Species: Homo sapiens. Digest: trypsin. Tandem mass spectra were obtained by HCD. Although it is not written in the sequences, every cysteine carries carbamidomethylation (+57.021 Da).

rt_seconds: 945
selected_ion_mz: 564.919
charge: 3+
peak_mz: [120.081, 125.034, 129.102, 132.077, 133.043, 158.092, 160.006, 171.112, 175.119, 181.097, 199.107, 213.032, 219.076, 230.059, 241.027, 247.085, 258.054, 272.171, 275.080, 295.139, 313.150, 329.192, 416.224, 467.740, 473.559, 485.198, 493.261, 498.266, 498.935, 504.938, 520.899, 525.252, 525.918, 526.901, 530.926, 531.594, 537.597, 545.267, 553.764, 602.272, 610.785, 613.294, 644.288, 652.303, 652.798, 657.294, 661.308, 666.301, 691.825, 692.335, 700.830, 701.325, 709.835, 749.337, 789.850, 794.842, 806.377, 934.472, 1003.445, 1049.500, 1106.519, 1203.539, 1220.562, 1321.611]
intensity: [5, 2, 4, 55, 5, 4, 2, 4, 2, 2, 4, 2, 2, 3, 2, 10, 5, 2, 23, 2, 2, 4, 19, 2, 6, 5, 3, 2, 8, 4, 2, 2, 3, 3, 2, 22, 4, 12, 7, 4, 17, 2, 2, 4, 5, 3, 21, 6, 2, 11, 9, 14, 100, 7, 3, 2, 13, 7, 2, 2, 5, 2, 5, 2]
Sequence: NCPTNGDKNFESGPR [0.99]
Modified residues: only the fixed ones
Backbone bonds with an ion: 14 of 14
Precursor neutral mass: 1691.735 Da
Residues the ladder does not order: none
Peak identities: 709.835 y13++, 275.080 b2, 661.308 y12++, 416.224 y4, 610.785 y11++, 701.325 y13-NH3++, 806.377 y7, 545.267 y5, 692.335 y6, 247.085 a2, 700.830 y13-H2O++, 934.472 y8, 553.764 y10++, 473.559 y13+++, 652.798 y12-NH3++, 120.081 imm. F, 485.198 int. PTNGD, 1220.562 y11, 133.043 imm. C(cam), 1106.519 y10, 258.054 b2-NH3, 652.303 y12-H2O++, 329.192 y3, 158.092 y1-NH3, 602.272 y11-NH3++, 171.112 int. PT-CO, 199.107 int. PT, 789.850 y14++, 526.901 y14+++, 467.740 y8++, 1049.500 y9, 1321.611 y12, 295.139 int. PTN-H2O, 175.119 y1, 525.252 y9++, 1203.539 y11-NH3, 613.294 int. PTNGDK, 272.171 y2, 181.097 int. PT-H2O, 313.150 int. PTN